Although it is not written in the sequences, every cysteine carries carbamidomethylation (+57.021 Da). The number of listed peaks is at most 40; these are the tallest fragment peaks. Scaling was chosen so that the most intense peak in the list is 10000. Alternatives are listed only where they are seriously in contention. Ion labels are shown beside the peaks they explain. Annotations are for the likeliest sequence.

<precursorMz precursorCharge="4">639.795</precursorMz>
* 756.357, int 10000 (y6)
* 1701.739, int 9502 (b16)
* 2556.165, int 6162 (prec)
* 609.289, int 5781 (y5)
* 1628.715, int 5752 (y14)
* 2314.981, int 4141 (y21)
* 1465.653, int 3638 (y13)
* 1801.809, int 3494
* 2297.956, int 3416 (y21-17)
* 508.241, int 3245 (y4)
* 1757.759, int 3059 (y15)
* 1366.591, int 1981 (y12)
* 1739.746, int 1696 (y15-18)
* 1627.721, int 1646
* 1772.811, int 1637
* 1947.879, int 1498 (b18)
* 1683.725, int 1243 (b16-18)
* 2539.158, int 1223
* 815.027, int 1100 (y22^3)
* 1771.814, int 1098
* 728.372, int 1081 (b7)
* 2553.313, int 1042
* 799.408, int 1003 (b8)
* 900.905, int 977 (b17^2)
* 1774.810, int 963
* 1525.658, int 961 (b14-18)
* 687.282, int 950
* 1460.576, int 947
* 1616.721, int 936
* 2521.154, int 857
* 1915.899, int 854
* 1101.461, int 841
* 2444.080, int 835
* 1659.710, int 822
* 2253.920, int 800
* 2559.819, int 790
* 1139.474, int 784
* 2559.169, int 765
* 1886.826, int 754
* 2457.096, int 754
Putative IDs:
  IKWGDAGAEYVVESTGVFTTMEK with a calcium ion in place of two protons (+37.947 Da); the site is not settled (prob. 0.90)
Source protein: Glyceraldehyde-3-phosphate dehydrogenase (GAPDH, P04406)
Location: 85-107
Organism: Homo sapiens

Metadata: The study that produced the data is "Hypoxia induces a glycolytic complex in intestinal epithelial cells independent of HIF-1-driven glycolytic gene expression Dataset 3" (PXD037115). The biological source of the sample is Homo sapiens. Sample conditions: strain: Caco-2; material: cells. Digestion: trypsin. Measurements were performed with Q Exactive as the instrument. Multiply charged fragments may be listed at their singly charged m/z, since the data were charge-deconvoluted.